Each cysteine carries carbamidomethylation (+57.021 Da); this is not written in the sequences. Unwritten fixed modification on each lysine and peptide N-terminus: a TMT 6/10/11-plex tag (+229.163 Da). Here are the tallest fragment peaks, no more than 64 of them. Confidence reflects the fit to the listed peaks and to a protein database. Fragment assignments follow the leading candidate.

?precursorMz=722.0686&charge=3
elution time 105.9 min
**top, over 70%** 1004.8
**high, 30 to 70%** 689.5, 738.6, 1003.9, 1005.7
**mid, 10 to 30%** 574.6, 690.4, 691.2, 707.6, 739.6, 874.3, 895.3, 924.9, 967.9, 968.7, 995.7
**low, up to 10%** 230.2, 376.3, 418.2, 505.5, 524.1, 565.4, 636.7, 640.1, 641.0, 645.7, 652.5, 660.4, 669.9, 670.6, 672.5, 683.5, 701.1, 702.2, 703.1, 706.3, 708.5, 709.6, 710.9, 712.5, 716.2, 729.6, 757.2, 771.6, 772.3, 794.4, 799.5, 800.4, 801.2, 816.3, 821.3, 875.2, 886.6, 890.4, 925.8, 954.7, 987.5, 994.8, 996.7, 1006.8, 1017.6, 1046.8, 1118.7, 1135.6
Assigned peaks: 689.5: y4, 738.6: b9++, 690.4: y4 13C, 895.3: b12++, 874.3: y11++, 574.6: y6++, 924.9: y12++, 729.6: b9-H2O++, 800.4: y10++, 376.3: y1, 757.2: y9++, 683.5: y8++, 799.5: b5, 640.1: y7++, 652.5: b4, 1118.7: b8, 1017.6: b7, 565.4: b3, 418.2: b2, 1046.8: y5, 505.5: y2
ID: STFSFSMTKPSEK (99%)
Formula: C89[13C]12H161N18[15N]3O28S
Calculated monoisotopic mass: 2163.1854 Da
Mass error: -0.7 ppm
Bond coverage: 11 of 12
Source protein: Nuclear pore complex protein Nup153 (NUP153, P49790)
Organism: Homo sapiens
Measured neutral mass: 2163.184 Da
Order not shown by the fragments: P10-S11

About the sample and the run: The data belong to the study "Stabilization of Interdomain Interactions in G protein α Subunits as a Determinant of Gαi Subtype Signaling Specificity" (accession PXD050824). Organism of origin: Homo sapiens. The proteins underwent trypsin digestion. Mass spectrometer Orbitrap Fusion, fragmentation CID. Expect fragment mass errors of up to 0.5 m/z.